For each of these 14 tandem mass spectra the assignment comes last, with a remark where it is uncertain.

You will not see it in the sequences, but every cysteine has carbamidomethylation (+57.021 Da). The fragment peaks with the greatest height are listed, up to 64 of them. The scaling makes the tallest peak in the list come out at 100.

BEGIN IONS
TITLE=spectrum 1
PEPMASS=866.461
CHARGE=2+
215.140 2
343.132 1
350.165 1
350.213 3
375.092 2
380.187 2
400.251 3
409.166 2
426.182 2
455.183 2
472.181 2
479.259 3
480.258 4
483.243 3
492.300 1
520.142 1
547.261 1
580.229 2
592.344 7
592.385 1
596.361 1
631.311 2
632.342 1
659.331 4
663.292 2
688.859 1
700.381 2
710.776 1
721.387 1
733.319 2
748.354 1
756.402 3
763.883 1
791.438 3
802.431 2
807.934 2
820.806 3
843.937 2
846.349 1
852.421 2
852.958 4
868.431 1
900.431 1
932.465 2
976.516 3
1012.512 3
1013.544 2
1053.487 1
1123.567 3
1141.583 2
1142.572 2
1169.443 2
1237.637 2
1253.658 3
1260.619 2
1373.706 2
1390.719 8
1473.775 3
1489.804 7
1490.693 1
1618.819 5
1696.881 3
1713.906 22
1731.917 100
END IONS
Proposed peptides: unknown

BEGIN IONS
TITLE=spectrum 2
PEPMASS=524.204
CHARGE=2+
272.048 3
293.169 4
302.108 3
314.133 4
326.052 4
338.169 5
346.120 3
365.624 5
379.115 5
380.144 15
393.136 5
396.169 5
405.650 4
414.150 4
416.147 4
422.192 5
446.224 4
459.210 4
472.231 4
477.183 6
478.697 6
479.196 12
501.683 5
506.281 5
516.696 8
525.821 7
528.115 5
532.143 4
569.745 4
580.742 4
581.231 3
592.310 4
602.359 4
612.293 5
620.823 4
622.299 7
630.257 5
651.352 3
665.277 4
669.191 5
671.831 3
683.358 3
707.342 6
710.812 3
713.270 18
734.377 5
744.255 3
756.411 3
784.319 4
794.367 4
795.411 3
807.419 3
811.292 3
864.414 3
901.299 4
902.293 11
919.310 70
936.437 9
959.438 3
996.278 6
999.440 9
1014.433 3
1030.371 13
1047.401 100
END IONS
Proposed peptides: no peptide assigned

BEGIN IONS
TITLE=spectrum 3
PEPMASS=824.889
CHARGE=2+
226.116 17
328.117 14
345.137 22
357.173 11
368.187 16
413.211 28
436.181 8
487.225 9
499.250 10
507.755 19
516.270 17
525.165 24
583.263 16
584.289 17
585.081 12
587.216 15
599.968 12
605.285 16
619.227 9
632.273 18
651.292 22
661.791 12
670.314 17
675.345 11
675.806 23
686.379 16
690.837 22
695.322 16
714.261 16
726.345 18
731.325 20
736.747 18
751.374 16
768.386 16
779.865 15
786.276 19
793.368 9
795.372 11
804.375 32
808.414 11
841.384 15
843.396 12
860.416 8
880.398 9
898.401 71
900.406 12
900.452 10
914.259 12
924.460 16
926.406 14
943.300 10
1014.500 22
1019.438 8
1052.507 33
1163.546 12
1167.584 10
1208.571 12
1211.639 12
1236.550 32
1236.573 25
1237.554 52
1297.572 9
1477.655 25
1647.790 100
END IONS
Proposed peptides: no peptide assigned

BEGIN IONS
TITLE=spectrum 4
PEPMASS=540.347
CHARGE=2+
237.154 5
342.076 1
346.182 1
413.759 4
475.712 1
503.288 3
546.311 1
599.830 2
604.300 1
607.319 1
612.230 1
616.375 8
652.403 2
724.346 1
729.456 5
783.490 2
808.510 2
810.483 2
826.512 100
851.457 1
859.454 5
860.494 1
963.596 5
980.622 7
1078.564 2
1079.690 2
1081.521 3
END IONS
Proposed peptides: unidentified

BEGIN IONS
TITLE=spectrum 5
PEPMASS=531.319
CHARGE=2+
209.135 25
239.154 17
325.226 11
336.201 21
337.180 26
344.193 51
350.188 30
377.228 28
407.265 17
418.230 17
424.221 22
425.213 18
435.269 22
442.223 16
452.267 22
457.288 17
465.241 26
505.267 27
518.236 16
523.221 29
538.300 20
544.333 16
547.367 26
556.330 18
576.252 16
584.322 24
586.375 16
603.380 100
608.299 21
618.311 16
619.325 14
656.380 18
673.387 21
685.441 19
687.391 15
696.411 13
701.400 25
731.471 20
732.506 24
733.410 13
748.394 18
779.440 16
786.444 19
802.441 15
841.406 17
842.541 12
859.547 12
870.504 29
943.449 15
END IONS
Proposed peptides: {"TTQKPVFLK": 0.85}
Peak identities: y3 = 407.265 | y5 = 603.380 | y6 = 731.471 | y7 = 859.547 | b7 = 802.441 | b4-17 = 442.223 | b5-18 = 538.300

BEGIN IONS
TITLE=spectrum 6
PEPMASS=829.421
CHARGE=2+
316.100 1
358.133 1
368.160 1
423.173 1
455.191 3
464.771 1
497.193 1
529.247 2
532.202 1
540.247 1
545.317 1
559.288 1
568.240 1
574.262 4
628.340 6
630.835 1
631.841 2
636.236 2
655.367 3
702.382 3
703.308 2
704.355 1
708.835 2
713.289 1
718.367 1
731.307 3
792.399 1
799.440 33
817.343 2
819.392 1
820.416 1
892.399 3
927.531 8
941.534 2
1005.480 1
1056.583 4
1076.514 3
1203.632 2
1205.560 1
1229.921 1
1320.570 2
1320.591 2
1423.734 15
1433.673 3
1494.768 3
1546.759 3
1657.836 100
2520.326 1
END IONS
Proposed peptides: no peptide assigned

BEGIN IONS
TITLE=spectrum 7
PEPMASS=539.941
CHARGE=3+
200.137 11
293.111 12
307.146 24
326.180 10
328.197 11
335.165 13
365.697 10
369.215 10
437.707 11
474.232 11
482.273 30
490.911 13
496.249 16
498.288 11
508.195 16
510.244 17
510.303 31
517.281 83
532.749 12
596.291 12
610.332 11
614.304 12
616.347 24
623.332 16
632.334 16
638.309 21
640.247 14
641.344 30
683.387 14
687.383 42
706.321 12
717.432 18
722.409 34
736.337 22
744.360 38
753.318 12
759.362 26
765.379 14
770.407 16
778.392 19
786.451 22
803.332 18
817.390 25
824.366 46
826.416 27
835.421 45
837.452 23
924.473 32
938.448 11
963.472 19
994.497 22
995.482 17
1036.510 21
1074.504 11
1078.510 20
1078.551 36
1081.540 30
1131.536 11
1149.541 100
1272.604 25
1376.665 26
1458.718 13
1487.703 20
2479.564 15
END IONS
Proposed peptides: no confident match

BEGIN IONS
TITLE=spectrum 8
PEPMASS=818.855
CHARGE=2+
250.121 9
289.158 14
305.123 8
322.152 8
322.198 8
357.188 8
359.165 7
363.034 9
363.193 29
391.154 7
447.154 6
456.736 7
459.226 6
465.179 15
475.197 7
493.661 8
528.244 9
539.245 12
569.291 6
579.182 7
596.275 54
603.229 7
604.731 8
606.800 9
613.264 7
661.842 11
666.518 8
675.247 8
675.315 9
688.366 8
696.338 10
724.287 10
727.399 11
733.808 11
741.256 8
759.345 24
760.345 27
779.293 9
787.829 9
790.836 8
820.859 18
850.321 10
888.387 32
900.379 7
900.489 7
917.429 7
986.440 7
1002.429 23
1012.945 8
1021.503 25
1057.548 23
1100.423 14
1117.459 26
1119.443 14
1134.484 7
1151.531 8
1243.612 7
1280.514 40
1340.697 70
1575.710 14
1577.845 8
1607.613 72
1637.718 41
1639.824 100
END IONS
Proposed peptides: unknown

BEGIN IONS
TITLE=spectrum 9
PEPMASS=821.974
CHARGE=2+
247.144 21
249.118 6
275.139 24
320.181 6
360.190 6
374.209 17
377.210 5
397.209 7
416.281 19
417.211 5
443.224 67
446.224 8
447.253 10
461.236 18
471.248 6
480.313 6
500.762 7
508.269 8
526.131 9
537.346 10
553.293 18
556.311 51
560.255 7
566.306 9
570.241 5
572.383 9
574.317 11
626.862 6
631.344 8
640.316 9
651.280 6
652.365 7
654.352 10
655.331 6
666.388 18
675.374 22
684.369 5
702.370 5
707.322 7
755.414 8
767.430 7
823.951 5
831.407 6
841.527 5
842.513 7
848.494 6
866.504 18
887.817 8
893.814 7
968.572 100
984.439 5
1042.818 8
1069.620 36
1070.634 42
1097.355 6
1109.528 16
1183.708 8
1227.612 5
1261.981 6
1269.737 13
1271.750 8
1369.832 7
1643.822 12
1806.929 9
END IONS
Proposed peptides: no reliable match

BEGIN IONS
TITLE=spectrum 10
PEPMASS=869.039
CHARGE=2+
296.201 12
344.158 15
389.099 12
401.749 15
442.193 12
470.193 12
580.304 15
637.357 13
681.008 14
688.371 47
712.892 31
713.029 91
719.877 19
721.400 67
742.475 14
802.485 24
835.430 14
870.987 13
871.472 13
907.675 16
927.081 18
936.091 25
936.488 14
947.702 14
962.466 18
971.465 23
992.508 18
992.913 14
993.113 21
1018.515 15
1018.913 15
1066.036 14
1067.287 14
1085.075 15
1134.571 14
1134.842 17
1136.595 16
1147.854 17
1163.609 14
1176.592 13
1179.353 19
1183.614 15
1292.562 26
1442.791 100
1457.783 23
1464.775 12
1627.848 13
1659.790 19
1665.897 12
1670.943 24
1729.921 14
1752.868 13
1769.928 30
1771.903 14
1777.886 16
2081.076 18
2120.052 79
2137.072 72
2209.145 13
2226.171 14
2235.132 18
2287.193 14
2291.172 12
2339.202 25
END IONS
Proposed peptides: no confident match

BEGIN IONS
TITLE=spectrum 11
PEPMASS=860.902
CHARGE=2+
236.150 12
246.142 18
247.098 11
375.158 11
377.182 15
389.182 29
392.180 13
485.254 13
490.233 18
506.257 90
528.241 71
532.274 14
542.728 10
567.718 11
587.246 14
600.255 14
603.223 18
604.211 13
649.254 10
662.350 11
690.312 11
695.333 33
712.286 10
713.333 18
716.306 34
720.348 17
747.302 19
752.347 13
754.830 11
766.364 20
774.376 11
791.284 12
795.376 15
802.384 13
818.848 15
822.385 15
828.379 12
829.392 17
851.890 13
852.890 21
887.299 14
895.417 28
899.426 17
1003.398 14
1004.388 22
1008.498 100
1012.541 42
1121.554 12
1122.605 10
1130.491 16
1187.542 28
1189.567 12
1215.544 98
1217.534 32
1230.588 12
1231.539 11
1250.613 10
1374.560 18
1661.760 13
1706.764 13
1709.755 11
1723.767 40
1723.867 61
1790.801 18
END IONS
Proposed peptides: unknown

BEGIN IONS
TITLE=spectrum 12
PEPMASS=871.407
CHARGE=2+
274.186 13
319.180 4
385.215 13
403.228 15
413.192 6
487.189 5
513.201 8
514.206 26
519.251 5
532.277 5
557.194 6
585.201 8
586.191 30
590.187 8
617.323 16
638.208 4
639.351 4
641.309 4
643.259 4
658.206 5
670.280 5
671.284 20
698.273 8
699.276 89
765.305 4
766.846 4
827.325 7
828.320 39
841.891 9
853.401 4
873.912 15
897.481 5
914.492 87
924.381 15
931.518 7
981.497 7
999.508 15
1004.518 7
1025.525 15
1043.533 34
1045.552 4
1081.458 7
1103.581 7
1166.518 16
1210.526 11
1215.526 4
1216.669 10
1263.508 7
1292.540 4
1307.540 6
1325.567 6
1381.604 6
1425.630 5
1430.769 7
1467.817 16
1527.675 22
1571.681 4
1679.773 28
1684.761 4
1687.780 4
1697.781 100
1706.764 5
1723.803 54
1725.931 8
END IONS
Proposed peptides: unknown

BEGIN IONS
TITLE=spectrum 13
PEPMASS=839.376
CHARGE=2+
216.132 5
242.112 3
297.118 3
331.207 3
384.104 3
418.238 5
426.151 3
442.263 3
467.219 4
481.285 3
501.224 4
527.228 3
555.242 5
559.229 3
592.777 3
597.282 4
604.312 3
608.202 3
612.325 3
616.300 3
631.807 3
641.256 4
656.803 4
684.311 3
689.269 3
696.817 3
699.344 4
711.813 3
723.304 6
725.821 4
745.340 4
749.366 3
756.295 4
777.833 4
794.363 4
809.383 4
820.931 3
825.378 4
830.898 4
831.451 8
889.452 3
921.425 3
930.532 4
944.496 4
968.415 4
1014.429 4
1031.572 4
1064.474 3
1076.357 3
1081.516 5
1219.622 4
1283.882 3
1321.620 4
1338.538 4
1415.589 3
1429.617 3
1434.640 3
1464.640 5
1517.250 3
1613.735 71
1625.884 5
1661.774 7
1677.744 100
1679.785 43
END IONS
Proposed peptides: none found

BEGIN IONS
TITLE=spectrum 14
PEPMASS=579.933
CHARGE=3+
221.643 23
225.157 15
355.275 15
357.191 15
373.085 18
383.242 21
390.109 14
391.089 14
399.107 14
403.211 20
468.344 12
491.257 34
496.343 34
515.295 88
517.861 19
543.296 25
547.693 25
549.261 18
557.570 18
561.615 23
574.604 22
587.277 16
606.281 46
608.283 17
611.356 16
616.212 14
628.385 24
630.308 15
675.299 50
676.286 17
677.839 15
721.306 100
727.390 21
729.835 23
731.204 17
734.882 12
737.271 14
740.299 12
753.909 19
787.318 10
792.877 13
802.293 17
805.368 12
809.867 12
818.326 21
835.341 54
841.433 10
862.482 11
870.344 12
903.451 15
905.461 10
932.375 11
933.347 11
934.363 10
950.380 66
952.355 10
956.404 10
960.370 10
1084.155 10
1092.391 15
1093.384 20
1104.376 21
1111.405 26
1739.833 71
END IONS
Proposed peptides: none found

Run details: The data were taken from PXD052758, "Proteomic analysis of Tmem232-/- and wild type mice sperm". The analysed material came from Mus musculus. The study asks how loss of the transmembrane protein TMEM232 causes immotile, malformed sperm and male infertility in mice. Sperm from caudal epididymides of three Tmem232 knockout and three wild-type adult mice were compared by TMT-labelled quantitative proteomics. Digest: trypsin. Spectra were acquired on timsTOF Pro. Fragment m/z values are singly charged equivalents where a charge could be assigned, and as recorded otherwise.